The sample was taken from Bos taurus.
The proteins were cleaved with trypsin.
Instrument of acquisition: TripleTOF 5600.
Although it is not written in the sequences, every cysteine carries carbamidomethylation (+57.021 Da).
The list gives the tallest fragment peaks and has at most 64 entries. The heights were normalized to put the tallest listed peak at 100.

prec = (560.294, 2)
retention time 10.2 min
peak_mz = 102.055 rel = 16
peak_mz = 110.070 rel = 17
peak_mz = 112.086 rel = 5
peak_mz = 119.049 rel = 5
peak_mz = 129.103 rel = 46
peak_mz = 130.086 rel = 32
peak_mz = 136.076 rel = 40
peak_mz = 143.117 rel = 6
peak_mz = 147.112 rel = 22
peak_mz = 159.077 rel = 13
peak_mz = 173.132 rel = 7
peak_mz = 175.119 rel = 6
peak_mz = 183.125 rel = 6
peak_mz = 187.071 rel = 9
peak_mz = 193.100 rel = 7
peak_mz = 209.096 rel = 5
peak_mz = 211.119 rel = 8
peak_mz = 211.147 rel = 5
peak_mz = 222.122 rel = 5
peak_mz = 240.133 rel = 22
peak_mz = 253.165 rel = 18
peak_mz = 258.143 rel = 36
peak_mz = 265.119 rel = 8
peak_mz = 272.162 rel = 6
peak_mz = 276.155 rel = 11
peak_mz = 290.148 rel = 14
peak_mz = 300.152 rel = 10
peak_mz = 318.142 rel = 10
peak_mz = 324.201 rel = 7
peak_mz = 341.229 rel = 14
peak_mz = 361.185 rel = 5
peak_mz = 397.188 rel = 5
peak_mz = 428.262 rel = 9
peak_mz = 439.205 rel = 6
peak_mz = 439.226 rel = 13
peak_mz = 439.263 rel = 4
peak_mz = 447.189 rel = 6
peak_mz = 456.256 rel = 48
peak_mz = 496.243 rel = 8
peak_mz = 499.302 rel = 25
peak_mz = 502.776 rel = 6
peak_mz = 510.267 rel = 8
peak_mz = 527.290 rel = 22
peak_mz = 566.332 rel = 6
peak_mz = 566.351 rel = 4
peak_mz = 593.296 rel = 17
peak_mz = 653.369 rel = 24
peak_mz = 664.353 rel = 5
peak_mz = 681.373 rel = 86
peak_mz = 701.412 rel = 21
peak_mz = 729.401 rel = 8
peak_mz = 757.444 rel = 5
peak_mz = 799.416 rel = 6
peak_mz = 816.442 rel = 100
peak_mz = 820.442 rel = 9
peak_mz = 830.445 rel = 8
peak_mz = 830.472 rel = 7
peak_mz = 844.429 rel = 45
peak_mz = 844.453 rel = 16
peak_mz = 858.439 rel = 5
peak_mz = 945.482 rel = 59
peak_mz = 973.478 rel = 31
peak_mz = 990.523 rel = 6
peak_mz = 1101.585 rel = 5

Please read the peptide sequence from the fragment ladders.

Precursor m/z 560.294 at 2+ works out to 1118.573 Da neutral mass.

With water plus a proton (19.018) as the starting point, the y ladder from the C-terminus reads:
y1 147.112: +128.094 = K
y2 276.155: +129.043 = E
y3 439.226: +163.071 = Y
y4 496.243: +57.017 = G
y5 593.296: +97.053 = P
y7 820.442: +227.146 = tentatively A + R, or K + V, or L/I + N, or Q + V, order unknown
Delta mass, final y ion to intact peptide (MH+): 299.14 = a gap that this step does not resolve

For the b series, read from the N-terminus and start from a proton (1.007):
b(n) 187.071: +186.064 = tentatively W, or A + D, or E + G, order unknown
b(n) 300.152: +113.081 = L/I
b(n) 456.256: +156.104 = R
b(n) 527.290: +71.034 = A
b(n) 681.373: +154.083 = tentatively G + P, order unknown
b(n) 844.429: +163.056 = Y
b(n) 973.478: +129.049 = E
Between the last b ion and the whole peptide (MH+ - H2O): 128.09 = K

Putting the steps together: <186.064>LRAPGYEK. This is not a full sequence. L stands for leucine or isoleucine, which have the same mass.

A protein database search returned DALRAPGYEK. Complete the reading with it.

- DA: calculated 186.064, observed 186.064
The peptide's calculated mass is 1118.572 Da.

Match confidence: 99%
Assigned peaks: {"102.055": "imm. E", "112.086": "imm. R-NH3", "129.103": "y1-H2O", "130.086": "y1-NH3", "136.076": "imm. Y", "147.112": "y1", "159.077": "a2", "187.071": "b2", "258.143": "y2-H2O", "272.162": "a3", "276.155": "y2", "300.152": "b3", "341.229": "int(ALR)", "428.262": "a4", "439.226": "y3", "447.189": "int(PGYE)", "456.256": "b4", "496.243": "y4", "499.302": "a5", "502.776": "y9²⁺", "510.267": "b5-NH3", "527.290": "b5", "593.296": "y5", "653.369": "a7", "664.353": "b7-NH3", "681.373": "b7", "816.442": "a8", "820.442": "y7", "844.429": "b8", "945.482": "a9", "973.478": "b9"}